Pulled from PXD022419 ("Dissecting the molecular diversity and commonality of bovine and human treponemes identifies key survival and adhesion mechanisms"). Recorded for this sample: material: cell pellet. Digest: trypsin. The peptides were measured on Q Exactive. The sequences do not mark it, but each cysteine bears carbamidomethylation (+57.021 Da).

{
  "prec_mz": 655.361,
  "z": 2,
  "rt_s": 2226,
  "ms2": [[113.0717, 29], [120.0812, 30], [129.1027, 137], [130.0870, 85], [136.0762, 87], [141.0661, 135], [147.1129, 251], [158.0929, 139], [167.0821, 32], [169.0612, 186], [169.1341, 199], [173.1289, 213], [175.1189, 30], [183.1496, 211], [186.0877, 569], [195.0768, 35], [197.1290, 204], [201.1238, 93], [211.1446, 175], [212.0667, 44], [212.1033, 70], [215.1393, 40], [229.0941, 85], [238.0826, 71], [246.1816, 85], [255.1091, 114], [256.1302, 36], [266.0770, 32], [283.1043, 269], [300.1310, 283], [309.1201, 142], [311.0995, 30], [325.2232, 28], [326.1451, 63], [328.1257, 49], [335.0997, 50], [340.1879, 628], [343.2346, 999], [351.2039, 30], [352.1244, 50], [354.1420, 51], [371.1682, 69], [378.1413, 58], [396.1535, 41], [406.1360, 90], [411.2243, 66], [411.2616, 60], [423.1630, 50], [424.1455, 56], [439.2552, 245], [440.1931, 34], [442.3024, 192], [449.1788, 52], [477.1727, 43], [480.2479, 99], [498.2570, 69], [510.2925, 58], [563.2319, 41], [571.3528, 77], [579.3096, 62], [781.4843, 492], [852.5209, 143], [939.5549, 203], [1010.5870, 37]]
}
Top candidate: ANNASAPIEVPVK
ID confidence: near certain
Mods: none
Backbone bonds with an ion: 9 of 12
Protein: Uncharacterized protein (HMPREF9195_01374, A0AA87TEP2)
Protein positions: 279-291
Precursor neutral mass: 1308.707 Da
Explained peaks: [(147.11, "y1"), (246.18, "y2"), (343.23, "y3"), (442.30, "y4"), (781.48, "y7"), (852.52, "y8"), (939.55, "y9"), (1010.59, "y10"), (186.09, "b2"), (300.13, "b3"), (371.17, "b4"), (129.10, "y1-H2O"), (130.09, "y1-NH3"), (325.22, "y3-H2O"), (169.06, "b2-NH3"), (283.10, "b3-NH3"), (354.14, "b4-NH3"), (440.19, "b5-H2O"), (158.09, "a2"), (169.13, "internal VP-CO"), (183.15, "internal PI-CO"), (197.13, "internal VP"), (211.14, "internal PI"), (229.09, "internal NN"), (256.13, "internal SAP"), (340.19, "internal PIE"), (411.22, "internal APIE"), (439.26, "internal PIEV")]